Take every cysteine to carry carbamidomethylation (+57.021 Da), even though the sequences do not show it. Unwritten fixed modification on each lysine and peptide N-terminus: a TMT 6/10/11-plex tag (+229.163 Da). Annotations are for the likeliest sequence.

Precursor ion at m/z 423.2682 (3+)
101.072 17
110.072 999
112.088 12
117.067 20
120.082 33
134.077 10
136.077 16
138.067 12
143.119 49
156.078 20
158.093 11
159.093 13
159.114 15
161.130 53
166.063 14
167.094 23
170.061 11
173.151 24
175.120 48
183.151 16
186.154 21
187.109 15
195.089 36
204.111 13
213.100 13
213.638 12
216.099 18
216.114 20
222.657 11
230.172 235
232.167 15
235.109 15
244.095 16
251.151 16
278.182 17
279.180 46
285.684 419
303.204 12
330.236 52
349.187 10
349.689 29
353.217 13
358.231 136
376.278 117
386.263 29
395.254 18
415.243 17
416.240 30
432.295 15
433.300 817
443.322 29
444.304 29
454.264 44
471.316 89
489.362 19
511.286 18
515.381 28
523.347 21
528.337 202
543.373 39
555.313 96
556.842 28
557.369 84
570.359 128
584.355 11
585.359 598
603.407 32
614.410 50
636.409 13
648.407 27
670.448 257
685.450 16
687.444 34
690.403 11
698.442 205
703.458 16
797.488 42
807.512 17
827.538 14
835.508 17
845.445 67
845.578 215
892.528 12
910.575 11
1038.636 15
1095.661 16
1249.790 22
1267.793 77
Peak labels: 110.072 -> immonium H, 167.094 -> internal-HG-28, 195.089 -> internal-HG, 230.172 -> tag ion, 251.151 -> internal-LH, 285.684 -> y(3)(2+), 330.236 -> a(2), 358.231 -> b(2), 376.278 -> y(1), 433.300 -> y(2), 443.322 -> a(3), 471.316 -> b(3), 528.337 -> b(4), 570.359 -> y(3), 585.359 -> b(5), 670.448 -> a(6), 698.442 -> b(6), 797.488 -> y(6), 807.512 -> a(7), 835.508 -> b(7), 892.528 -> b(8), 910.575 -> y(7), 1267.793 -> precursor
Likeliest peptide: GALGGLHGK
Certainty: very high
Chemical formula: C51[13C]8H100N14[15N]2O14 | Calculated mass: 1266.7814 Da | Error: +1.1 ppm | Observed mass: 1266.783 Da | Specificity: one end was not made by the enzyme | Order not fixed by the main ion series: G1-A2

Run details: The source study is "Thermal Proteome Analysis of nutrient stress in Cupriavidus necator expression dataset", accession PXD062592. Organism(s): Cupriavidus necator H16. Conditions of this sample: strain: H16; material: cells. Protein cleavage by trypsin. Acquired on Q Exactive. Note that fragments of known charge are reported as if singly charged.